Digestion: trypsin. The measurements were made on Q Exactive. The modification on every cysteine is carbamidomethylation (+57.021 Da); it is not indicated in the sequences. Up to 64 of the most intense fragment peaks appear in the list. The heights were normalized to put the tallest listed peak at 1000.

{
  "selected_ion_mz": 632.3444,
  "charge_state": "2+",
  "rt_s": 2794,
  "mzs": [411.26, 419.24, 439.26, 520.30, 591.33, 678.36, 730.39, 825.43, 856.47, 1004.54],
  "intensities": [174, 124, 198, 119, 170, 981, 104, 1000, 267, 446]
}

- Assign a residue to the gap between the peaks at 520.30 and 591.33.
  Observed difference: 71.03. Matching residue: alanine (A). Residue mass: 71.04.

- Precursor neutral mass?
  1262.674 Da, where the mass equals 2 times (m/z − 1.00728).

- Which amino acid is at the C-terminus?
  That is arginine (R).

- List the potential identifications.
  1. (-17.03)-QTLLFSATFPR 99%

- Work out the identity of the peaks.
  825.43: y7
678.36: y6
439.26: b4
411.26: a4
591.33: y5
419.24: y3
520.30: y4

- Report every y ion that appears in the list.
  y3, y4, y5, y6 and y7.